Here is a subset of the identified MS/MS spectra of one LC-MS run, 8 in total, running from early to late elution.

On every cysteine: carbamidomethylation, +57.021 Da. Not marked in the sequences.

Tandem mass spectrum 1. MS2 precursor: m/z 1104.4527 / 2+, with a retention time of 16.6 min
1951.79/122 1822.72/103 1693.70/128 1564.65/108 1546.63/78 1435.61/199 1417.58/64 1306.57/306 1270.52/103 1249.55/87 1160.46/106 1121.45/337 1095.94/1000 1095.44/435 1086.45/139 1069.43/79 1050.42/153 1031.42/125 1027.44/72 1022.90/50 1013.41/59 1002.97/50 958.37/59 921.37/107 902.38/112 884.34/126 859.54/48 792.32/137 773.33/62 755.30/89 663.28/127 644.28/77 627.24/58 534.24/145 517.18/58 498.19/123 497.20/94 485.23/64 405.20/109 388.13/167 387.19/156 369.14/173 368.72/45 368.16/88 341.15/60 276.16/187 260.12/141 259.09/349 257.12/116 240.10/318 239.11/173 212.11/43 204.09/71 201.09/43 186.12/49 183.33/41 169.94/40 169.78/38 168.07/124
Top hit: QQEEEEEGKAEEEEEEEK
Estimated confidence: 99%
Mods: none | Monoisotopic mass: 2206.8873 Da | Precursor mass error: +1.6 ppm | Matched intensity: 83% | Backbone bonds with an ion: 16 of 17
Assigned peaks:
parent-NH3++ 1095.94
parent-H2O++ 1095.44
int(EE) 259.09
y9+ 1121.45
b2-NH3+ 240.10
y11+ 1306.57
y12+ 1435.61
y2+ 276.16
b3-NH3+ 369.14
b2-H2O+ 239.11
int(EEE) 388.13
y3-H2O+ 387.19
y8+ 1050.42
y4+ 534.24
y6+ 792.32
y14+ 1693.70
y5+ 663.28
b7-H2O+ 884.34
b17++ 1031.42
b4-NH3+ 498.19
y16+ 1951.79
b2+ 257.12
y3+ 405.20
y13+ 1564.65
y7+ 921.37
b11-NH3+ 1270.52
y15+ 1822.72
b4-H2O+ 497.20
b3-H2O+ 368.16
y10+ 1249.55
b9-H2O+ 1069.43
y13-H2O+ 1546.63
b11++ 644.28
y12-H2O+ 1417.58
b13++ 773.33
b16-NH3++ 958.37
b5-NH3+ 627.24
int(EEEE) 517.18
b17-NH3++ 1022.90
int(GK) 186.12
int(AE) 201.09

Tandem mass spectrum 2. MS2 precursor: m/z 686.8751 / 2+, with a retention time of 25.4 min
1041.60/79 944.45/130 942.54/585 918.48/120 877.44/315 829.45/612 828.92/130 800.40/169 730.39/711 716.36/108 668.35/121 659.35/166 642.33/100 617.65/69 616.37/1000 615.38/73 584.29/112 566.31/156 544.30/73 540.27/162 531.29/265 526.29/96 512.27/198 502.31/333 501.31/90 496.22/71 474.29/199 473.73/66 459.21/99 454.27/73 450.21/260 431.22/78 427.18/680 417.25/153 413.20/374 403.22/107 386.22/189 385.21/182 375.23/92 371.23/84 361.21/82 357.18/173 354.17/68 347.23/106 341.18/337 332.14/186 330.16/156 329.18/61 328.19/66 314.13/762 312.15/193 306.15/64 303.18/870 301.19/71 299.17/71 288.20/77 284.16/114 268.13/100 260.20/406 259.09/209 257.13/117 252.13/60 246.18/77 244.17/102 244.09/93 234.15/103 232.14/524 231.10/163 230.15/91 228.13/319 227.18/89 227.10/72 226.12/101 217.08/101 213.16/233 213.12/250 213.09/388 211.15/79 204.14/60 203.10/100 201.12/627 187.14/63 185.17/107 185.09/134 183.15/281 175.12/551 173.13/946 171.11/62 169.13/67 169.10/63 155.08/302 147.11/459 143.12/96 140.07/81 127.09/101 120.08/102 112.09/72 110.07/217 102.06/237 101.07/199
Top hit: ETTVLVAQNGNVK
Estimated confidence: 99%
Mods: none | Monoisotopic mass: 1371.7358 Da | Precursor mass error: -0.1 ppm | Matched intensity: 29% | Backbone bonds with an ion: 10 of 12
Assigned peaks:
b3-H2O+ 314.13
y7+ 730.39
y8+ 829.45
y9+ 942.54
y1+ 147.11
b2-H2O+ 213.09
b4-H2O+ 413.20
y5+ 531.29
a1+ 102.06
imm(Q) 101.07
b3+ 332.14
y6+ 659.35
b2+ 231.10
y4+ 417.25
a4+ 403.22
a2+ 203.10
b5-H2O+ 526.29
y10+ 1041.60
b4+ 431.22
y2+ 246.18
b5+ 544.30
int(VAQ) 299.17

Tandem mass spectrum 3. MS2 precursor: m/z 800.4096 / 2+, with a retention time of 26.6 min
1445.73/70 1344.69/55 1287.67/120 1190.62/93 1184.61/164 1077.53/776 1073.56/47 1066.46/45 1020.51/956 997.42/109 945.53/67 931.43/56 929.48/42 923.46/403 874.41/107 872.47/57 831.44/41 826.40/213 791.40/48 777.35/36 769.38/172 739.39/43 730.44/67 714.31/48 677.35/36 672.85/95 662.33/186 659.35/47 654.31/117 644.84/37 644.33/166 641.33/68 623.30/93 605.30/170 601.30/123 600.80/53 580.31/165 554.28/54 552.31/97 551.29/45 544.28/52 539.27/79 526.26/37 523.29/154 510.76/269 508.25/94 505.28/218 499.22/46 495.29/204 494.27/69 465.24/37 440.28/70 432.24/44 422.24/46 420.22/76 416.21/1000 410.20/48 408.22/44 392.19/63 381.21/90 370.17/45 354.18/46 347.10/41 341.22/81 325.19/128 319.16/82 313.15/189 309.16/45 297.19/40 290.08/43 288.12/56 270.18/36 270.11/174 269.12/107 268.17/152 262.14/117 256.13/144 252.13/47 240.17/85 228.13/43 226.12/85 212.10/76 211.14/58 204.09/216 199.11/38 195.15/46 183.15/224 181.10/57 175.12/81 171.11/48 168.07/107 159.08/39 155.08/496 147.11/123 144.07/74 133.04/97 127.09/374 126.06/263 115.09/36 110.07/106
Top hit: GPTGPIGPPGPAGQPGDK
Estimated confidence: 99%
Mods: none | Monoisotopic mass: 1598.8053 Da | Precursor mass error: -0.4 ppm | Matched intensity: 69% | Backbone bonds with an ion: 14 of 17
Assigned peaks:
y4+ 416.21
y11+ 1020.51
y12+ 1077.53
b2+ 155.08
y10+ 923.46
a2+ 127.09
y11++ 510.76
int(PI-CO) 183.15
b6-H2O+ 505.28
y9+ 826.40
a6+ 495.29
b4+ 313.15
int(PGD) 270.11
y8+ 769.38
b7+ 580.31
b14+ 1184.61
b6+ 523.29
int(GPI) 268.17
b3+ 256.13
int(GPIG) 325.19
y6+ 601.30
y1+ 147.11
y14+ 1287.67
y2+ 262.14
a7+ 552.31
y15++ 672.85
int(PGPAGQ) 508.25
y13+ 1190.62
int(QP) 226.12
y3+ 319.16
y12++ 539.27
int(PPGPA) 420.22
y16+ 1445.73
b5-H2O+ 392.19
int(PI) 211.14
int(PT-H2O) 181.10
y15+ 1344.69
parent-H2O++ 791.40
int(IG) 171.11
b5+ 410.20
int(GPP) 252.13
b8-H2O+ 659.35
int(PAGQ) 354.18
int(GPPG) 309.16
a3+ 228.13
b10+ 831.44
int(TG) 159.08
int(PT) 199.11
y5-H2O+ 526.26
b8+ 677.35

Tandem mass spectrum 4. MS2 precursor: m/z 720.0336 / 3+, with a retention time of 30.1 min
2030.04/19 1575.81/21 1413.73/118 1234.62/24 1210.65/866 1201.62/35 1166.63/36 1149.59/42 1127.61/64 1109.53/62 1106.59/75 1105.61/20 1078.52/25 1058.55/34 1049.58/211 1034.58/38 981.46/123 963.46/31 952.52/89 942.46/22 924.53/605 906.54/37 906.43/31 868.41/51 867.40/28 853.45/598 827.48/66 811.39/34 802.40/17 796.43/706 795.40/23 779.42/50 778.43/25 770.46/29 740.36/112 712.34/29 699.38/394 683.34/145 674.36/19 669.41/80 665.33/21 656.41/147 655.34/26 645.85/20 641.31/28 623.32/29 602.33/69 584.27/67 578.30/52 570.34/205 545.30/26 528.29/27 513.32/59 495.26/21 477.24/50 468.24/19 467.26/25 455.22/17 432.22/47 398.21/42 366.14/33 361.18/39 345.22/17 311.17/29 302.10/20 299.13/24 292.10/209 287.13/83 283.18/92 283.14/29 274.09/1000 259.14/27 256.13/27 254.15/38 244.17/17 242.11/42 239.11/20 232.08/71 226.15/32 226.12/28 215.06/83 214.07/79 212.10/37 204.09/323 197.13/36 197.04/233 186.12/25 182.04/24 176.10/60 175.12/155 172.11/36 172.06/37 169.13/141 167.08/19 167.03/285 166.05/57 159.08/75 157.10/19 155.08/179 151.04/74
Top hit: GAPGKDGEVGPSGPVGPPGLAGER
Estimated confidence: 99%
Mods: none | Monoisotopic mass: 2157.0814 Da | Precursor mass error: -1.1 ppm | Matched intensity: 32% | Backbone bonds with an ion: 17 of 23
Assigned peaks:
y8+ 796.43
y9+ 853.45
y7+ 699.38
y11+ 1049.58
y1+ 175.12
int(PGK) 283.18
y10+ 952.52
y2-NH3+ 287.13
y12+ 1106.59
y6+ 602.33
int(PGKDGE) 584.27
b13+ 1109.53
b10+ 868.41
y4+ 432.22
int(PGKD) 398.21
int(GPS) 242.11
y3+ 361.18
int(VGP) 254.15
b9+ 811.39
b4+ 283.14
int(GPVG) 311.17
b3+ 226.12
y5+ 545.30
y8-H2O+ 778.43
int(GPSG) 299.13
y17+ 1575.81
int(PSGPVG) 495.26
y14++ 645.85
int(DGE) 302.10
y22+ 2030.04
y15++ 674.36
int(PGKDG) 455.22

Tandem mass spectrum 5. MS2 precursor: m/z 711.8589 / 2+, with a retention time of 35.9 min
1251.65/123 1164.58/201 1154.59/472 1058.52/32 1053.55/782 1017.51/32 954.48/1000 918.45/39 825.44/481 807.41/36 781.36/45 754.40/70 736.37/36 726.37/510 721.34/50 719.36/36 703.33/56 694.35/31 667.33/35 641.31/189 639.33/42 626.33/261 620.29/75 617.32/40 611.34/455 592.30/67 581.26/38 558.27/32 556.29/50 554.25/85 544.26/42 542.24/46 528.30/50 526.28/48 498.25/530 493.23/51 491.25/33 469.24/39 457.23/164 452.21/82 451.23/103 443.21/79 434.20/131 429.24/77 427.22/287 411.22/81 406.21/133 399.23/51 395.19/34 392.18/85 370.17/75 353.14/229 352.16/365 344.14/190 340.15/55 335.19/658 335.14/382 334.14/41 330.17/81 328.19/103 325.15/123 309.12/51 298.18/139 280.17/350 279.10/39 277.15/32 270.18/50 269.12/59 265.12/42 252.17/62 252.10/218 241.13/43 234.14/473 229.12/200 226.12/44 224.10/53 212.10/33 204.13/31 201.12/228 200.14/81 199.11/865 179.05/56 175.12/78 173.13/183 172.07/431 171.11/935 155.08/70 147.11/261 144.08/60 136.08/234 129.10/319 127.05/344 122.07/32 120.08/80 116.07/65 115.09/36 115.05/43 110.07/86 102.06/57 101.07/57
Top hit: GNPTVEVDLYTSK
Estimated confidence: 99%
Mods: none | Monoisotopic mass: 1421.7038 Da | Precursor mass error: -0.4 ppm | Matched intensity: 78% | Backbone bonds with an ion: 11 of 12
Assigned peaks:
y8+ 954.48
int(PT-CO) 171.11
int(PT) 199.11
y9+ 1053.55
y3+ 335.19
y4+ 498.25
y6+ 726.37
y7+ 825.44
y2+ 234.14
y10+ 1154.59
y5+ 611.34
b2+ 172.07
b4-H2O+ 352.16
int(PTV-H2O) 280.17
y1-H2O+ 129.10
int(PTVE) 427.22
y1+ 147.11
y11++ 626.33
imm(Y) 136.08
b4-NH3+ 353.14
int(TV) 201.12
b3-NH3+ 252.10
int(VE) 229.12
int(EVD) 344.14
int(PTVEVD) 641.31
int(TV-CO) 173.13
int(EVDL) 457.23
int(PTV) 298.18
y11+ 1251.65
b5-H2O+ 451.23
int(VEV) 328.19
int(DLY) 392.18
b5-NH3+ 452.21
int(TVE) 330.17
int(VEVD) 443.21
int(TVEV) 429.24
b4+ 370.17
a2+ 144.08
b3+ 269.12
imm(E) 102.06
int(DLYT) 493.23
a3+ 241.13
int(YT) 265.12
y11-H2O++ 617.32
b5+ 469.24
b6-NH3+ 581.26
int(NP) 212.10
int(VDLY) 491.25
int(LY) 277.15

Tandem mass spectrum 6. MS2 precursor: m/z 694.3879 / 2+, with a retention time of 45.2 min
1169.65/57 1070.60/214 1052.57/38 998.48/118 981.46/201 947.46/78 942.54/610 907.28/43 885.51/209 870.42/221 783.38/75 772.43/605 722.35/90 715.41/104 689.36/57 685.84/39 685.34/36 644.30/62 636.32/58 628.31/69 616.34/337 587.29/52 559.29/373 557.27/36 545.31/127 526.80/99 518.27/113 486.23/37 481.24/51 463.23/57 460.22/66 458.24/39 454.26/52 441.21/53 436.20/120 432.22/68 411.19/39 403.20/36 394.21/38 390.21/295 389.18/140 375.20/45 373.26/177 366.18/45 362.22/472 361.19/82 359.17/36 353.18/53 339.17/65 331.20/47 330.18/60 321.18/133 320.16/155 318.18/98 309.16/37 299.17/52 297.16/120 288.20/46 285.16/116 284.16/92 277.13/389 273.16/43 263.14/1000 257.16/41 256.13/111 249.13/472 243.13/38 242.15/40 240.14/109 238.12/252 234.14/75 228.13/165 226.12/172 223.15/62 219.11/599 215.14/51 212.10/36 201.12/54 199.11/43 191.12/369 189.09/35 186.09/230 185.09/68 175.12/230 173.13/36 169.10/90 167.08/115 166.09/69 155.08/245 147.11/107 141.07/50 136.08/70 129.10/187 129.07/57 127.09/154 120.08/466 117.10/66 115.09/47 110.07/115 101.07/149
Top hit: AFVQGLGVAGDVVR
Estimated confidence: 99%
Mods: none | Monoisotopic mass: 1386.7619 Da | Precursor mass error: -0.5 ppm | Matched intensity: 35% | Backbone bonds with an ion: 10 of 13
Assigned peaks:
y10+ 942.54
b8+ 772.43
b2+ 219.11
imm(F) 120.08
a2+ 191.12
b6+ 616.34
y1+ 175.12
y11+ 1070.60
y9+ 885.51
y3+ 373.26
int(GLG) 228.13
imm(Q) 101.07
y5+ 545.31
y7+ 715.41
y11-H2O++ 526.80
b3+ 318.18
int(FVQG) 432.22
int(QGL) 299.17
int(FVQ) 375.20
y2-NH3+ 257.16
b5-NH3+ 486.23

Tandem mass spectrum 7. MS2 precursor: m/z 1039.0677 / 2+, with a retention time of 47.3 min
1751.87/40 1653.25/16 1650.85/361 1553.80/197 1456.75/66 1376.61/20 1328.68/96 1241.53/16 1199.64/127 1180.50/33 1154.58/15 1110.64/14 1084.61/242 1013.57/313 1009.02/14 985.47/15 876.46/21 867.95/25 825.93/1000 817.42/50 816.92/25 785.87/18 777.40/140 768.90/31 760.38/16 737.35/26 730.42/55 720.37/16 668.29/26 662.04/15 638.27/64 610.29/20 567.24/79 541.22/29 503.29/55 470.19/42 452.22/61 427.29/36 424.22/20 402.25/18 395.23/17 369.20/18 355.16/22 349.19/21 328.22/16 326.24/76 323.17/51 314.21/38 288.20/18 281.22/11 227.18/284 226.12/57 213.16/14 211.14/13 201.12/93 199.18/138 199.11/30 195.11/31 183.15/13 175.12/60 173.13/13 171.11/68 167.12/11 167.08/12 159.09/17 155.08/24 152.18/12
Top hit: ILVTPPQEDAPSVNITNIR
Estimated confidence: 99%
Mods: none | Monoisotopic mass: 2076.1215 Da | Precursor mass error: -0.3 ppm | Matched intensity: 90% | Backbone bonds with an ion: 14 of 18
Assigned peaks:
y15++ 825.93
y15+ 1650.85
y9+ 1013.57
b2+ 227.18
y10+ 1084.61
y14+ 1553.80
y14++ 777.40
a2+ 199.18
y11+ 1199.64
y12+ 1328.68
int(VT) 201.12
int(PPQED) 567.24
b3+ 326.24
int(TP-CO) 171.11
y13+ 1456.75
int(PPQEDA) 638.27
int(PPQE) 452.22
y1+ 175.12
int(PQ) 226.12
y6+ 730.42
y4+ 503.29
int(PPQ) 323.17
y15-NH3++ 817.42
int(PQED) 470.19
y16+ 1751.87
int(LVT) 314.21
b4+ 427.29
int(PP) 195.11
y14-NH3++ 768.90
int(TP) 199.11
int(PQEDA) 541.22
y15-H2O++ 816.92
int(PQE) 355.16
y16++ 876.46
int(TPPQ) 424.22
y3+ 402.25
y2+ 288.20
int(VTPP) 395.23
y13-NH3++ 720.37
int(LV) 213.16
int(VT-CO) 173.13
int(PP-CO) 167.12

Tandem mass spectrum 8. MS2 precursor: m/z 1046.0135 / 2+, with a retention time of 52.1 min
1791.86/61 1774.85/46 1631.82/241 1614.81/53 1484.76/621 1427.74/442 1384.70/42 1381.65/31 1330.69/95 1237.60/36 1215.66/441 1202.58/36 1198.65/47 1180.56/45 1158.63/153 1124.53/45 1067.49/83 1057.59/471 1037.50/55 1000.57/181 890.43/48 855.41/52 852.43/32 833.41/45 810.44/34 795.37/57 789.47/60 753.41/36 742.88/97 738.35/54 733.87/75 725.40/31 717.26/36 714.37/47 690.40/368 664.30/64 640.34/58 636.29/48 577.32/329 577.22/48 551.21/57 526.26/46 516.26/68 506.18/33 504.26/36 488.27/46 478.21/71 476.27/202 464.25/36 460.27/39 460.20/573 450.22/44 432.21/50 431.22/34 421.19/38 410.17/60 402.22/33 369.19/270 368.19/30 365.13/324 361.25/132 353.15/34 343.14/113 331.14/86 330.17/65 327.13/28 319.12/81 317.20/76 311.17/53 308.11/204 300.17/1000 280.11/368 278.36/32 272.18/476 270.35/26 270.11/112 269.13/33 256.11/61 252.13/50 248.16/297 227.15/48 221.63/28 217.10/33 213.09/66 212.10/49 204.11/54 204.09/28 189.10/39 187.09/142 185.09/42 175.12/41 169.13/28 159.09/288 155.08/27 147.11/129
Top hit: IWCFGPDGTGPNVLTDITK
Estimated confidence: 99%
Mods: only the fixed ones | Monoisotopic mass: 2090.0143 Da | Precursor mass error: -0.9 ppm | Matched intensity: 76% | Backbone bonds with an ion: 16 of 18
Assigned peaks:
b2+ 300.17
y15+ 1484.76
b3+ 460.20
a2+ 272.18
y10+ 1057.59
y14+ 1427.74
y12+ 1215.66
y6+ 690.40
int(CF-CO) 280.11
y5+ 577.32
int(CFG) 365.13
y2+ 248.16
imm(W) 159.09
y16+ 1631.82
int(CF) 308.11
y4+ 476.27
y9+ 1000.57
y11+ 1158.63
y3+ 361.25
y1+ 147.11
int(GPD) 270.11
y15++ 742.88
y13+ 1330.69
y15-H2O++ 733.87
int(PD) 213.09
int(LTD) 330.17
b5+ 664.30
y17+ 1791.86
y7+ 789.47
int(WCFG) 551.21
parent-NH3++ 1037.50
y16-NH3+ 1614.81
int(PNV) 311.17
a3+ 432.21
int(PN) 212.10
a5+ 636.29
y14++ 714.37
y17-NH3+ 1774.85
int(PD-CO) 185.09
int(TDIT) 431.22
int(GPN) 269.13
int(GPNV) 368.19
int(GPDG) 327.13
int(GP) 155.08

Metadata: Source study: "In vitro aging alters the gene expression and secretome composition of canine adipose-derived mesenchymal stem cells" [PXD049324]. The sample was sourced from Canis lupus familiaris. The study asks how in vitro aging (serial passaging) of canine adipose-derived mesenchymal stem cells changes their gene expression and secretome. Conditioned serum-free medium was collected from cells of six donors at passages 3 and 6 and analysed by LC-MS/MS proteomics. Conditions of this sample: strain: adipose-derived mesenchymal stem cells; material: secretome (conditioned culture medium); health: healthy donor; medium: serum-free DMEM low glucose, 48 h; extract: TCA/deoxycholate protein precipitation, trypsin digest. The enzyme used for digestion was trypsin. Measured on Q Exactive Plus.